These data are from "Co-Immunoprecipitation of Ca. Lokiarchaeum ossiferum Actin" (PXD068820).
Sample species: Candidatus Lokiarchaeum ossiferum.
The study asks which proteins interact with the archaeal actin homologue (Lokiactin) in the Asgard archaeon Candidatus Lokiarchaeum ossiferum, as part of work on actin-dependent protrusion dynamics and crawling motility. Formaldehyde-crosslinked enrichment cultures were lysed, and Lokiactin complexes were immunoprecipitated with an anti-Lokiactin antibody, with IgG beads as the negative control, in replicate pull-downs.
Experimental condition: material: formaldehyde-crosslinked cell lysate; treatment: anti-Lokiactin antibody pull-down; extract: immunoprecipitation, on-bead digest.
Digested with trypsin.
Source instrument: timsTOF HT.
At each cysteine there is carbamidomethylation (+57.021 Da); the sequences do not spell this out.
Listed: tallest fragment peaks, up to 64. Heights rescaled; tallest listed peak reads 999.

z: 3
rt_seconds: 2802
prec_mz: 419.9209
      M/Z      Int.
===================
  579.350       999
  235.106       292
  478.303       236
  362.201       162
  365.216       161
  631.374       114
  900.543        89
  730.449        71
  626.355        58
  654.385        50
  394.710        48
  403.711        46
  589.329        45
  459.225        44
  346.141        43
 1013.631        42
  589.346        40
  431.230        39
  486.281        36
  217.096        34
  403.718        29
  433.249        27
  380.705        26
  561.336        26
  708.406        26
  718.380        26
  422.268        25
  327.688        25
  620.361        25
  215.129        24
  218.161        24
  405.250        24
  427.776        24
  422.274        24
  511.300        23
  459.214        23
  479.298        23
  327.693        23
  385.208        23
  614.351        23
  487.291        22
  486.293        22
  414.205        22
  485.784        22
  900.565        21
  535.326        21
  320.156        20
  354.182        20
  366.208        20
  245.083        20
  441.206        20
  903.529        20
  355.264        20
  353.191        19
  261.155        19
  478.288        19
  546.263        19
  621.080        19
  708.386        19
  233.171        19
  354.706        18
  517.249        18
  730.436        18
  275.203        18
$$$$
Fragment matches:
y2: 275.203
y5: 631.374
y6: 730.449
y7 2+: 422.268
y8: 900.543
y9: 1013.631
y5-NH3: 614.351
Top hit: MILGLVDQLKK, 90%
PTMs: none; Error: -9.3 ppm; Matched intensity: 11%; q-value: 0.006; Protein's organism: Candidatus Lokiarchaeum; Precursor neutral mass: 1256.741 Da